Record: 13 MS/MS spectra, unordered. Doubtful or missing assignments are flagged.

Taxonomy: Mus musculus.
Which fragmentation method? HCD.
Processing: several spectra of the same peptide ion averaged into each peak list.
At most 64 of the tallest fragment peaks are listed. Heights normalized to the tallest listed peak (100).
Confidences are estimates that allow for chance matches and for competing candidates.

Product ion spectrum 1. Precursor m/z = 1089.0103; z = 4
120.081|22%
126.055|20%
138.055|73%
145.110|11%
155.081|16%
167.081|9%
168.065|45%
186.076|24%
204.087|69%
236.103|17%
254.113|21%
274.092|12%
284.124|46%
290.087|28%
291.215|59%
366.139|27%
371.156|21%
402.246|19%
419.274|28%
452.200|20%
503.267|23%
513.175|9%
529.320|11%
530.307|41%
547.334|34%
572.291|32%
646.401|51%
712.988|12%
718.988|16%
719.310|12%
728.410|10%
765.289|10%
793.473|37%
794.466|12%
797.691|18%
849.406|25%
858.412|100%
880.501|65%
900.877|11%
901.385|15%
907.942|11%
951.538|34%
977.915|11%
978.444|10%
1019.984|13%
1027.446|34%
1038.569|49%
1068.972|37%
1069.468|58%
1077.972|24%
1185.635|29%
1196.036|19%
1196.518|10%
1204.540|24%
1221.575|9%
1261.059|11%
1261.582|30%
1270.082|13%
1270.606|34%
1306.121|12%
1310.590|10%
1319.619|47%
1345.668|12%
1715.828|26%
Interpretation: [iTRAQ4plex]-SRDS[Phospho]PTGSSGSFHLC[Carbamidomethyl]PGVTPSSIVPGESC[Carbamidomethyl]FSASFVQQK[iTRAQ4plex] - 0.35; alternatively [iTRAQ4plex]-SRDSPTGSSGS[Phospho]FHLC[Carbamidomethyl]PGVTPSSIVPGESC[Carbamidomethyl]FSASFVQQK[iTRAQ4plex] - 0.25; alternatively [iTRAQ4plex]-SRDSPTGSS[Phospho]GSFHLC[Carbamidomethyl]PGVTPSSIVPGESC[Carbamidomethyl]FSASFVQQK[iTRAQ4plex] - 0.15; alternatively [iTRAQ4plex]-SRDSPTGS[Phospho]SGSFHLC[Carbamidomethyl]PGVTPSSIVPGESC[Carbamidomethyl]FSASFVQQK[iTRAQ4plex] - 0.10; alternatively another sequence or form - 0.15
Marked peaks (top candidate):
  120.081 imm(F)
  145.110 tag ion
  155.081 internal-PG
  284.124 internal-PGE
  291.215 y1
  371.156 internal-PGES
  402.246 y2-NH3
  419.274 y2
  503.267 b3
  529.320 y3-H2O
  530.307 y3-NH3
  547.334 y3
  572.291 b4-H3PO4
  646.401 y4
  718.988 b19+++
  793.473 y5
  794.466 y5 isotope
  849.406 y14-H2O++
  858.412 y14++
  880.501 y6
  900.877 b15++
  901.385 b15++ isotope
  907.942 y15++
  951.538 y7
  977.915 b17++
  1027.446 b18++
  1038.569 y8
  1068.972 b19-H2O++
  1069.468 b19-NH3++
  1077.972 b19++
  1185.635 y9
  1204.540 b22-H2O++
  1261.059 b23-H2O++
  1270.082 b23++
  1270.606 b24-H3PO4++
  1310.590 b24-H2O++
  1319.619 b24++
  1345.668 y10
  1715.828 y14

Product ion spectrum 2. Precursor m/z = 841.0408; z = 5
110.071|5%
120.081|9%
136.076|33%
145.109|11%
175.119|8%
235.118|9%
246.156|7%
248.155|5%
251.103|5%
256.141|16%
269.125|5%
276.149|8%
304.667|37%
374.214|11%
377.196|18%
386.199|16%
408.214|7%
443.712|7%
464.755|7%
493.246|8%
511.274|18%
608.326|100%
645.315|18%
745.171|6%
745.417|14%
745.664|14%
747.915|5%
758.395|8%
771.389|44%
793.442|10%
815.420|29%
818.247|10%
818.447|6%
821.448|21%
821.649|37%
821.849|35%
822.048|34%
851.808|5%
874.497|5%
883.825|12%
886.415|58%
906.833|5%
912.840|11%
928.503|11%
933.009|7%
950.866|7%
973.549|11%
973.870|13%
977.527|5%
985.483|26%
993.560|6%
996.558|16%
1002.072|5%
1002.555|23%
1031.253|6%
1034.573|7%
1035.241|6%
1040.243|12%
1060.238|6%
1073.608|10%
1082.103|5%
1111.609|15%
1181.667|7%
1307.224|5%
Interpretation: [iTRAQ4plex]-MTPGNLGIVFGPTLLRPRPTDATVSLSS[Phospho]LVDYPHQAR - 0.25; alternatively [iTRAQ4plex]-MTPGNLGIVFGPTLLRPRPTDATVSLS[Phospho]SLVDYPHQAR - 0.25; alternatively [iTRAQ4plex]-MTPGNLGIVFGPTLLRPRPTDATVS[Phospho]LSSLVDYPHQAR - 0.20; alternatively [iTRAQ4plex]-MTPGNLGIVFGPTLLRPRPT[Phospho]DATVSLSSLVDYPHQAR - 0.10; alternatively another sequence or form - 0.20
Marked peaks (top candidate):
  110.071 imm(H)
  120.081 imm(F)
  136.076 imm(Y)
  145.109 tag ion
  175.119 y1
  235.118 internal-PH
  246.156 y2
  248.155 a1
  256.141 y4++
  269.125 internal-PGN
  276.149 b1
  304.667 y5++
  374.214 y3
  377.196 b2
  386.199 y6++
  443.712 y7++
  493.246 y8++
  511.274 y4
  608.326 y5
  645.315 b5
  758.395 b6
  771.389 y6
  793.442 b21+++
  815.420 b7
  821.448 precursor-H3PO4^5
  821.649 precursor-H3PO4^5 isotope
  821.849 precursor-H3PO4^5 2nd isotope
  822.048 precursor-H3PO4^5 3rd isotope
  883.825 b24+++
  886.415 y7
  912.840 b25+++
  928.503 b8
  985.483 y8

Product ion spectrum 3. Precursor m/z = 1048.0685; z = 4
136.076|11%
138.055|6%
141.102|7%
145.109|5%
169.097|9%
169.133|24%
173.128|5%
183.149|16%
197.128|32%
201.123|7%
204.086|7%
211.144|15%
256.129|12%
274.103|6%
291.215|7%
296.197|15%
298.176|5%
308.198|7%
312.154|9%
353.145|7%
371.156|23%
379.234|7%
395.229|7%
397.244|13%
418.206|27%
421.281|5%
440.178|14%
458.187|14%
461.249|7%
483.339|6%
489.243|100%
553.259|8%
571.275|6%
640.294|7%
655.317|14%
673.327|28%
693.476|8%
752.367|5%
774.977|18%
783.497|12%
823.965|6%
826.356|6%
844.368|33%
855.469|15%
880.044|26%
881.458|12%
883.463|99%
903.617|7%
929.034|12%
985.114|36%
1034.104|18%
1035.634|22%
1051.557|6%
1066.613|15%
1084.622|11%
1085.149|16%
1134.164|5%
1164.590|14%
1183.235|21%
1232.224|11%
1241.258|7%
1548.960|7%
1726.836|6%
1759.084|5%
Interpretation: [iTRAQ4plex]-DSAAPSPIPASDSLSADPVVTPLPLPLK[iTRAQ4plex]PGEPGLRS[Phospho]K[iTRAQ4plex] - 0.90
Formula: C176[13C]9H307N45[15N]3O59P | Calculated mass: 4188.2449 Da | Matched intensity: 85% | Bonds covered: 13 of 36
Marked peaks:
  141.102 internal-AP-CO
  145.109 tag ion
  169.097 internal-AP
  169.133 internal-PV-CO
  173.128 internal-SL-CO
  183.149 internal-PI-CO
  197.128 internal-PV
  201.123 internal-SL
  211.144 internal-PI
  256.129 internal-APS
  274.103 internal-ASD
  291.215 y1
  296.197 internal-PVV
  298.176 internal-SPI
  308.198 internal-PIP
  312.154 internal-DPV
  371.156 internal-PASD
  379.234 internal-PIPA
  395.229 internal-PSPI
  397.244 internal-PVVT
  418.206 b3
  421.281 internal-PLPL
  458.187 internal-PASDS
  461.249 a4
  483.339 internal-PLK[iTRAQ4plex]
  489.243 b4
  571.275 internal-PASDSL
  655.317 b6-H2O
  673.327 b6
  693.476 internal-PLPLK[iTRAQ4plex]
  752.367 b7-H2O
  774.977 y12-H3PO4++
  783.497 y6-H3PO4
  823.965 y12++
  855.469 a8
  880.044 y14-H3PO4++
  883.463 b8
  929.034 y14++
  985.114 y16-H3PO4++
  1034.104 y16++
  1035.634 y17-H3PO4++
  1051.557 b10
  1066.613 y9-H3PO4
  1084.622 y17++
  1134.164 y18++
  1164.590 y9
  1183.235 y20-H3PO4++
  1232.224 y20++
  1548.960 y12-H3PO4
  1726.836 b17
  1759.084 y14-H3PO4

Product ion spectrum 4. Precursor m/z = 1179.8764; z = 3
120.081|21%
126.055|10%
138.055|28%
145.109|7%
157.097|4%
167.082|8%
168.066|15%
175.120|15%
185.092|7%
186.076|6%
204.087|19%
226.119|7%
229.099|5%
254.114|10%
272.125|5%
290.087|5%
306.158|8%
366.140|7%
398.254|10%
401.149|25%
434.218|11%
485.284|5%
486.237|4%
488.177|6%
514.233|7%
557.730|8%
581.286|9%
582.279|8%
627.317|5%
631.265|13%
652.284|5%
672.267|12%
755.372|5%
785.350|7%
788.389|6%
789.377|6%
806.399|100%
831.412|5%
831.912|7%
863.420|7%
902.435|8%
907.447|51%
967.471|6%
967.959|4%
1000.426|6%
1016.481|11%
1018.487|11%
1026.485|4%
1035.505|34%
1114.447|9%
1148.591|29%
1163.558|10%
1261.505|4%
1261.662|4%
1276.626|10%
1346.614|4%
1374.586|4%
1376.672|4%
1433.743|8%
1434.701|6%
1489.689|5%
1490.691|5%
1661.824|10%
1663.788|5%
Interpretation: [iTRAQ4plex]-IAS[Phospho]SSSENNFLSGSPSSPMGDILQTPQFQMR - 0.70; alternatively [iTRAQ4plex]-IASS[Phospho]SSENNFLSGSPSSPMGDILQTPQFQMR - 0.15; alternatively [iTRAQ4plex]-IASSS[Phospho]SENNFLSGSPSSPMGDILQTPQFQMR - 0.10
Marked peaks (top candidate):
  120.081 imm(F)
  145.109 tag ion
  157.097 internal-SP-CO
  167.082 internal-SP-H2O
  175.120 y1
  185.092 internal-SP
  226.119 internal-PQ
  229.099 internal-PM
  254.114 internal-SPS-H2O
  272.125 internal-SPS
  306.158 y2
  398.254 b3-H3PO4
  401.149 internal-PMGD
  434.218 y3
  485.284 b4-H3PO4
  514.233 internal-PMGDI
  581.286 y4
  627.317 internal-PMGDIL
  652.284 b5-H2O
  788.389 b7-H3PO4
  789.377 y6-NH3
  806.399 y6
  831.412 y14++
  831.912 y14++ isotope
  902.435 b8-H3PO4
  907.447 y7
  1000.426 b8
  1016.481 b9-H3PO4
  1018.487 y8-NH3
  1035.505 y8
  1114.447 b9
  1148.591 y9
  1163.558 b10-H3PO4
  1261.505 b10
  1261.662 y10
  1276.626 b11-H3PO4
  1346.614 a11
  1374.586 b11
  1376.672 y11
  1433.743 y12
  1434.701 y26++
  1661.824 y14

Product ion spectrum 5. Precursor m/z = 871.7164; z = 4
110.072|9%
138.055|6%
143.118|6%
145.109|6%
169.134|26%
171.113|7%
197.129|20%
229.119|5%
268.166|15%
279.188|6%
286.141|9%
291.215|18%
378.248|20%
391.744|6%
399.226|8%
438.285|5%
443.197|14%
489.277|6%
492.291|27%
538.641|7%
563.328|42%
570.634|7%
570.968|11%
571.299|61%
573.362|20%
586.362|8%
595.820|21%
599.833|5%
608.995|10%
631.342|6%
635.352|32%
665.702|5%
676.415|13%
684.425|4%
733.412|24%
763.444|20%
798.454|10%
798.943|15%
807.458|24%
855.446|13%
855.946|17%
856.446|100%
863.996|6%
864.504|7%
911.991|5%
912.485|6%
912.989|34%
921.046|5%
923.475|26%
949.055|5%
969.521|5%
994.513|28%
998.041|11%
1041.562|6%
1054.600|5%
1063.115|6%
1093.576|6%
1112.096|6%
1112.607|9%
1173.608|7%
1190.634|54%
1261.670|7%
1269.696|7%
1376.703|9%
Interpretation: [iTRAQ4plex]-K[iTRAQ4plex]SS[Phospho]PK[iTRAQ4plex]SAAPVMDLLGLDAPVAC[Carbamidomethyl]SIANSK[iTRAQ4plex] - 0.70; alternatively [iTRAQ4plex]-K[iTRAQ4plex]S[Phospho]SPK[iTRAQ4plex]SAAPVMDLLGLDAPVAC[Carbamidomethyl]SIANSK[iTRAQ4plex] - 0.15; alternatively [iTRAQ4plex]-K[iTRAQ4plex]SSPK[iTRAQ4plex]S[Phospho]AAPVMDLLGLDAPVAC[Carbamidomethyl]SIANSK[iTRAQ4plex] - 0.15
Marked peaks (top candidate):
  143.118 internal-LG-CO
  145.109 tag ion
  169.134 internal-PV-CO
  171.113 internal-LG
  197.129 internal-PV
  229.119 internal-DL
  268.166 internal-APV
  286.141 internal-GLD
  291.215 y1
  378.248 y2
  399.226 internal-DLLG
  443.197 internal-PVMD
  489.277 b10+++
  492.291 y3
  563.328 y4
  571.299 b12+++
  573.362 b3-H3PO4
  586.362 b8-H3PO4++
  595.820 y10++
  599.833 b7++
  608.995 b13+++
  631.342 y11++
  635.352 b8++
  665.702 b15+++
  676.415 y5
  684.425 b10-H3PO4++
  733.412 b10++
  763.444 y6
  807.458 b12-H3PO4++
  856.446 b12++
  863.996 b13-H3PO4++
  864.504 b13-H3PO4++ isotope
  912.989 b13++
  923.475 y7
  949.055 b15-H3PO4++
  969.521 b14++
  994.513 y8
  998.041 b15++
  1063.115 b17-H3PO4++
  1093.576 y9
  1112.096 b17++
  1112.607 b17++ isotope
  1173.608 y10-NH3
  1190.634 y10
  1261.670 y11
  1269.696 b8
  1376.703 y12

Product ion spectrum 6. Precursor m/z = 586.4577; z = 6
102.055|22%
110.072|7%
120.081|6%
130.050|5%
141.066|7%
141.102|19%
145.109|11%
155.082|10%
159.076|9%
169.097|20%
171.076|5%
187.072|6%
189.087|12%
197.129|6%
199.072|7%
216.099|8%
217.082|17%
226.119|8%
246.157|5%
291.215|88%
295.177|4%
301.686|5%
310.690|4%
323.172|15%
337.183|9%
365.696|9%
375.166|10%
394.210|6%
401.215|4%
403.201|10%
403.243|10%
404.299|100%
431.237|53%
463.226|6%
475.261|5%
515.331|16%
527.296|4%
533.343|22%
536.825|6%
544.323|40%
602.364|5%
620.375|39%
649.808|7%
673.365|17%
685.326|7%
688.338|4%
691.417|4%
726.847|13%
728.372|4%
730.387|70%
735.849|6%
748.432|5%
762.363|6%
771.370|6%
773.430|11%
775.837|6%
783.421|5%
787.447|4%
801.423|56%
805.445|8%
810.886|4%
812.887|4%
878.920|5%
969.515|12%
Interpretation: [iTRAQ4plex]-ASQLEGAPAPGPAAS[Phospho]PQTLDHSGATATGGASELK[iTRAQ4plex] - 0.55; alternatively [iTRAQ4plex]-ASQLEGAPAPGPAASPQTLDHSGATAT[Phospho]GGASELK[iTRAQ4plex] - 0.10; alternatively [iTRAQ4plex]-ASQLEGAPAPGPAASPQTLDHS[Phospho]GATATGGASELK[iTRAQ4plex] - 0.10; alternatively [iTRAQ4plex]-ASQLEGAPAPGPAASPQTLDHSGAT[Phospho]ATGGASELK[iTRAQ4plex] - 0.05; alternatively another sequence or form - 0.20
Marked peaks (top candidate):
  102.055 imm(E)
  110.072 imm(H)
  141.066 internal-TG-H2O
  141.102 internal-AP-CO
  145.109 tag ion
  155.082 internal-PG
  159.076 internal-TG
  169.097 internal-AP
  187.072 internal-EG
  189.087 internal-SE-CO
  199.072 internal-SE-H2O
  216.099 internal-SQ
  217.082 internal-SE
  226.119 internal-PQ
  291.215 y1
  301.686 y4-H2O++
  310.690 y4++
  323.172 internal-PAPG
  337.183 internal-APAP
  394.210 internal-PGPAA
  404.299 y2
  431.237 b3
  515.331 y3-H2O
  527.296 b4-NH3
  533.343 y3
  544.323 b4
  602.364 y4-H2O
  620.375 y4
  673.365 b5
  691.417 y5
  730.387 b6
  748.432 y6
  773.430 a7
  787.447 y7-H2O
  801.423 b7
  969.515 b9

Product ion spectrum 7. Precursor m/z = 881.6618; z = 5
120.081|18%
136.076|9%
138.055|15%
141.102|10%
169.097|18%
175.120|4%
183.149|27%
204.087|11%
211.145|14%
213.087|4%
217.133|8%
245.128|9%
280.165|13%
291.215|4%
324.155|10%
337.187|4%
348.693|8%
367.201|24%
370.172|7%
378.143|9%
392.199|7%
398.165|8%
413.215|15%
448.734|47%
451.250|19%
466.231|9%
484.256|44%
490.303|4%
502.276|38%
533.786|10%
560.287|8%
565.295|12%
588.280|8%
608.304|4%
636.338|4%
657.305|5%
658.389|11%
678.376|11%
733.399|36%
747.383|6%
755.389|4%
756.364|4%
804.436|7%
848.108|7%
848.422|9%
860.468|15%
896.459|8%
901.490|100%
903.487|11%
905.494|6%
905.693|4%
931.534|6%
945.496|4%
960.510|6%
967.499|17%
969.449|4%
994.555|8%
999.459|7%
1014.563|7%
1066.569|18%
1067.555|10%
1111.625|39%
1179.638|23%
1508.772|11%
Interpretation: [iTRAQ4plex]-AQSAPPEAAVLPLS[Phospho]PLSVPAVSPTPFFPDGGAPIPAPSIFNR - 0.45; alternatively [iTRAQ4plex]-AQSAPPEAAVLPLSPLSVPAVS[Phospho]PTPFFPDGGAPIPAPSIFNR - 0.25; alternatively [iTRAQ4plex]-AQSAPPEAAVLPLSPLSVPAVSPT[Phospho]PFFPDGGAPIPAPSIFNR - 0.10; alternatively [iTRAQ4plex]-AQSAPPEAAVLPLSPLS[Phospho]VPAVSPTPFFPDGGAPIPAPSIFNR - 0.05
Marked peaks (top candidate):
  120.081 imm(F)
  141.102 internal-AP-CO
  169.097 internal-AP
  175.120 y1
  183.149 internal-LP-CO
  211.145 internal-LP
  213.087 internal-PD
  217.133 internal-PF-CO
  245.128 internal-PF
  324.155 internal-PPE
  367.201 y6++
  378.143 internal-PLS[Phospho]
  392.199 internal-PFF
  398.165 internal-PDGGA
  451.250 y8++
  466.231 internal-PPEAA
  484.256 b4-H2O
  502.276 b4
  565.295 internal-PPEAAV
  588.280 internal-PLS[Phospho]PL
  636.338 y5
  678.376 b6-H2O
  733.399 y6
  804.436 y7
  896.459 b8
  901.490 y8
  967.499 b9
  1014.563 y9
  1066.569 b10
  1067.555 b10 isotope
  1111.625 y10
  1179.638 b11
  1508.772 y15

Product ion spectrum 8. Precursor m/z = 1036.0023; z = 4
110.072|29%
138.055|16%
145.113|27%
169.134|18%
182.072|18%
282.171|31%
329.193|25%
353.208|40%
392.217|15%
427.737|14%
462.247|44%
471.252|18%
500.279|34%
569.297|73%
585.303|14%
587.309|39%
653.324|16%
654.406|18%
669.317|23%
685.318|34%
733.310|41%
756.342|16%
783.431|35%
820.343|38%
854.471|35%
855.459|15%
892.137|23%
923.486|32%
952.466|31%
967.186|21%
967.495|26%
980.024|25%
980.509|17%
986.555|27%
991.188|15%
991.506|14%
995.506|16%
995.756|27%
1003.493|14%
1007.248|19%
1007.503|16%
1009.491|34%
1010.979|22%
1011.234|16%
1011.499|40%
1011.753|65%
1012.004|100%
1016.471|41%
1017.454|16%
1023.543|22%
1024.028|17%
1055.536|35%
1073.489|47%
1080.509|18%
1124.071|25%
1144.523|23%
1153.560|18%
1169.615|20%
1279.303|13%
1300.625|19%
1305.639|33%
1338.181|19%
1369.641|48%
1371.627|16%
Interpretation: [iTRAQ4plex]-HAFSPVASVESAS[Phospho]GETLHSPK[iTRAQ4plex]VGQPGAAGPVSPM[Oxidation]C[Carbamidomethyl]PGR - 0.40; alternatively [iTRAQ4plex]-HAFSPVASVES[Phospho]ASGETLHSPK[iTRAQ4plex]VGQPGAAGPVSPM[Oxidation]C[Carbamidomethyl]PGR - 0.30; alternatively [iTRAQ4plex]-HAFSPVASVESASGET[Phospho]LHSPK[iTRAQ4plex]VGQPGAAGPVSPM[Oxidation]C[Carbamidomethyl]PGR - 0.15; alternatively another sequence or form - 0.15
Marked peaks (top candidate):
  110.072 imm(H)
  145.113 tag ion
  282.171 b1
  329.193 y3
  353.208 b2
  392.217 b6++
  427.737 b7++
  462.247 b8-H2O++
  471.252 b8++
  500.279 b3
  569.297 b4-H2O
  585.303 b10++
  587.309 b4
  653.324 y14-CH4SO++
  654.406 internal-PK[iTRAQ4plex]VGQ
  669.317 y6-CH4SO
  685.318 y14++
  733.310 y6
  756.342 y7-CH4SO
  783.431 b6
  820.343 y7
  854.471 b7
  923.486 b8-H2O
  952.466 y9-CH4SO
  967.495 b18-H3PO4++
  980.024 y19-CH4SO++
  980.509 y19-CH4SO++ isotope
  1003.493 y19-NH3++
  1009.491 y10-CH4SO
  1010.979 b19-H3PO4++
  1011.499 precursor-H3PO4++++
  1011.753 precursor-H3PO4++++ isotope
  1012.004 y19++
  1016.471 y9
  1023.543 y20-CH4SO++
  1024.028 y20-CH4SO++ isotope
  1055.536 y20++
  1073.489 y10
  1124.071 y21++
  1144.523 y11
  1169.615 b10
  1305.639 y14-CH4SO
  1369.641 y14

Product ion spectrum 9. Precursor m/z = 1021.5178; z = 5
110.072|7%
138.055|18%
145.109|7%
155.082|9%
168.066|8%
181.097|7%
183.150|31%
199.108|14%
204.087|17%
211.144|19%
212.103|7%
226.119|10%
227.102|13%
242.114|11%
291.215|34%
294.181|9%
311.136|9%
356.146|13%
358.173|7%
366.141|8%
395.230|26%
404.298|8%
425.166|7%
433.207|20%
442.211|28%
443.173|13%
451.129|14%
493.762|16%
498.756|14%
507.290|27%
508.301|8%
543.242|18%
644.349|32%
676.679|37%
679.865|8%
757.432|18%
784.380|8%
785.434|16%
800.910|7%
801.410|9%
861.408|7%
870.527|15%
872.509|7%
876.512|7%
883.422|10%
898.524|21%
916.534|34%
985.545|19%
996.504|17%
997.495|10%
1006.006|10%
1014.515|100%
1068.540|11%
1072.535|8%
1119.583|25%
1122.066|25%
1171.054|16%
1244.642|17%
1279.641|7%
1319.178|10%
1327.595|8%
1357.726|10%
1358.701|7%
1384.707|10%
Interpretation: [iTRAQ4plex]-SK[iTRAQ4plex]ES[Phospho]TIPEESPNPDHPQVPTITLPLPGSSVDQLC[Carbamidomethyl]VDILHSEK[iTRAQ4plex] - 0.50; alternatively [iTRAQ4plex]-S[Phospho]K[iTRAQ4plex]ESTIPEESPNPDHPQVPTITLPLPGSSVDQLC[Carbamidomethyl]VDILHSEK[iTRAQ4plex] - 0.25; alternatively [iTRAQ4plex]-SK[iTRAQ4plex]ESTIPEES[Phospho]PNPDHPQVPTITLPLPGSSVDQLC[Carbamidomethyl]VDILHSEK[iTRAQ4plex] - 0.05; alternatively [iTRAQ4plex]-SK[iTRAQ4plex]EST[Phospho]IPEESPNPDHPQVPTITLPLPGSSVDQLC[Carbamidomethyl]VDILHSEK[iTRAQ4plex] - 0.05
Marked peaks (top candidate):
  110.072 imm(H)
  145.109 tag ion
  155.082 internal-PG
  181.097 internal-PT-H2O
  183.150 internal-IP-CO
  199.108 internal-PT
  211.144 internal-IP
  212.103 internal-PN
  226.119 internal-PQ
  227.102 internal-PE
  242.114 internal-PGS
  291.215 y1
  356.146 internal-PEE
  442.211 b5-H2O++
  443.173 internal-PEES
  498.756 b6-H2O++
  507.290 y3
  508.301 y3 isotope
  543.242 internal-PGSSVD
  644.349 y4
  676.679 y17+++
  757.432 y5
  800.910 y12++
  801.410 y12++ isotope
  883.422 b5-H2O
  916.534 b6-H3PO4
  985.545 y7
  996.504 b6-H2O
  997.495 b6-NH3
  1006.006 y17-NH3++
  1014.515 b6
  1072.535 b17-H3PO4++
  1119.583 y19++
  1122.066 b18-H3PO4++
  1171.054 b18++
  1244.642 y9
  1357.726 y10
  1358.701 b10-H3PO4

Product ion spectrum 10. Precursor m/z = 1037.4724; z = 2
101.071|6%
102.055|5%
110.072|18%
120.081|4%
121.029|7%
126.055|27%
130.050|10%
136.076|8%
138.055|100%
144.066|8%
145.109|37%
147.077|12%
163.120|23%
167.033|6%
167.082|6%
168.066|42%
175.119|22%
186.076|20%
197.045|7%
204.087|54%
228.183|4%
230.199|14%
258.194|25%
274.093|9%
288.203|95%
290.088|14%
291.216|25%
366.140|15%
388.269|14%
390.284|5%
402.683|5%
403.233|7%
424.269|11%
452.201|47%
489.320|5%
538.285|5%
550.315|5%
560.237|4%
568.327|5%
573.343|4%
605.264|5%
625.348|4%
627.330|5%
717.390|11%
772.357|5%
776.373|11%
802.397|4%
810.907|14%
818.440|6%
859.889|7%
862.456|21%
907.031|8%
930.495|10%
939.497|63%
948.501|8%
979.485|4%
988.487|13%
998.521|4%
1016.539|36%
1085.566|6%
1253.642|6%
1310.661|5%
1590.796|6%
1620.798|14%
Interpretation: [iTRAQ4plex]-LPSGS[Phospho]GPAS[Phospho]PTTGSAVDIR - 0.50; alternatively [iTRAQ4plex]-LPS[Phospho]GSGPAS[Phospho]PTTGSAVDIR - 0.50
Marked peaks (top candidate):
  145.109 tag ion
  175.119 y1
  230.199 a1
  258.194 b1
  288.203 y2
  403.233 y3
  424.269 b3-H2O
  568.327 b5-H3PO4
  625.348 b6-H3PO4
  627.330 y13-H3PO4++
  717.390 y7
  818.440 y8
  859.889 y18-H3PO4++
  988.487 precursor-H3PO4++
  998.521 y10-H2O
  1016.539 y10
  1085.566 y11-H3PO4
  1253.642 y13-H3PO4
  1310.661 y14-H3PO4

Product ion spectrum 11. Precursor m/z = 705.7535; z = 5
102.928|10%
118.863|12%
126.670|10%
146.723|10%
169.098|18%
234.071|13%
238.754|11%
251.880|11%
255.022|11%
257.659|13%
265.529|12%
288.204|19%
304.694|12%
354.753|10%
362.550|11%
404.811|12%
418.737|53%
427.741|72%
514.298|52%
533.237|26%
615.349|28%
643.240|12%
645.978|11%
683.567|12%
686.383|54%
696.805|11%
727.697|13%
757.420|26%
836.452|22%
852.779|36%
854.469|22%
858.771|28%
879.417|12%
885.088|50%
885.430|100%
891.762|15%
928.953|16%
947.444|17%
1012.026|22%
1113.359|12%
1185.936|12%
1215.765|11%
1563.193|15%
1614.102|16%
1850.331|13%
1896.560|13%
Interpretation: [iTRAQ4plex]-AQPS[Phospho]DNAPEK[iTRAQ4plex]GNK[iTRAQ4plex]SPSPPPDGSPAATPEIR - 0.30; alternatively [iTRAQ4plex]-AQPSDNAPEK[iTRAQ4plex]GNK[iTRAQ4plex]SPS[Phospho]PPPDGSPAATPEIR - 0.10; alternatively [iTRAQ4plex]-AQPSDNAPEK[iTRAQ4plex]GNK[iTRAQ4plex]S[Phospho]PSPPPDGSPAATPEIR - 0.10; alternatively [iTRAQ4plex]-AQPSDNAPEK[iTRAQ4plex]GNK[iTRAQ4plex]SPSPPPDGS[Phospho]PAATPEIR - 0.05; alternatively another sequence or form - 0.45
Marked peaks (top candidate):
  288.204 y2
  418.737 y8-H2O++
  427.741 y8++
  514.298 y4
  615.349 y5
  686.383 y6
  757.420 y7
  854.469 y8
  1012.026 b16-H3PO4++

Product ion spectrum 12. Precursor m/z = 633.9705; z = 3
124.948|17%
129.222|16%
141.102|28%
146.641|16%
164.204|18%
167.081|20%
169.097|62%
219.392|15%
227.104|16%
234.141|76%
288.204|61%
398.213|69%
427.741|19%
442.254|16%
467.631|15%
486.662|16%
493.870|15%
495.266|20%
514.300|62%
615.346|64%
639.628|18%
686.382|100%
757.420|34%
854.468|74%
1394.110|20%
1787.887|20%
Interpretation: [iTRAQ4plex]-SPS[Phospho]PPPDGSPAATPEIR - 0.65; alternatively [iTRAQ4plex]-S[Phospho]PSPPPDGSPAATPEIR - 0.20; alternatively [iTRAQ4plex]-SPSPPPDGS[Phospho]PAATPEIR - 0.10
Marked peaks (top candidate):
  141.102 internal-PA-CO
  169.097 internal-PA
  227.104 internal-PE
  288.204 y2
  398.213 b3-H3PO4
  427.741 y8++
  495.266 b4-H3PO4
  514.300 y4
  615.346 y5
  686.382 y6
  757.420 y7
  854.468 y8

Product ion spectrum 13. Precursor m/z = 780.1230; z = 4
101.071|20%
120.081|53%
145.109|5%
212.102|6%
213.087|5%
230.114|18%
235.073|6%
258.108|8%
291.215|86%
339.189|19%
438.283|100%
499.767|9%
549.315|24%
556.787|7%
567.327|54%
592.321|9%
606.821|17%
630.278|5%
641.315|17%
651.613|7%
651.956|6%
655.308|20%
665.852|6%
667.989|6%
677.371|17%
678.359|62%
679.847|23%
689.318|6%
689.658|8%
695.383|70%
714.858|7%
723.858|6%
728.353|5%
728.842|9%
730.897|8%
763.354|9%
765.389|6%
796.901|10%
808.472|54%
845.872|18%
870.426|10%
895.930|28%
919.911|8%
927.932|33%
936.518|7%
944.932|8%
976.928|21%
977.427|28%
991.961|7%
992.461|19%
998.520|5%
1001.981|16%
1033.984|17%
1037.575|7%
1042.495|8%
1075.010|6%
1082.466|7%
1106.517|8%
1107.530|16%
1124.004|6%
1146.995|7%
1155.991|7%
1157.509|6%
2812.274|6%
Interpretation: [iTRAQ4plex]-RRAGAEGSS[Phospho]NVFSM[Oxidation]FDQTQIQEFK[iTRAQ4plex] - 0.55; alternatively [iTRAQ4plex]-RRAGAEGS[Phospho]SNVFSM[Oxidation]FDQTQIQEFK[iTRAQ4plex] - 0.45
Marked peaks (top candidate):
  101.071 imm(Q)
  120.081 imm(F)
  145.109 tag ion
  212.102 internal-QT-H2O
  230.114 internal-QT
  235.073 internal-SM[Oxidation]
  258.108 internal-QE
  291.215 y1
  339.189 y4-H2O++
  438.283 y2
  499.767 b9-H3PO4++
  549.315 y3-H2O
  556.787 b10-H3PO4++
  567.327 y3
  651.613 b16+++
  651.956 b16+++ isotope
  655.308 b11++
  677.371 y4-H2O
  678.359 y4-NH3
  679.847 b12-H3PO4++
  695.383 y4
  728.842 b12++
  763.354 b13-H2O++
  796.901 b14-H3PO4++
  808.472 y5
  845.872 b14++
  870.426 b15-H3PO4++
  895.930 y13-H2O++
  927.932 b16-H3PO4++
  936.518 y6
  976.928 b16++
  977.427 b16++ isotope
  991.961 b17-H3PO4++
  998.520 b9-H3PO4
  1037.575 y7
  1042.495 b18-H3PO4++
  1082.466 b18-H2O++
  1106.517 b19-H3PO4++
  1146.995 b19-NH3++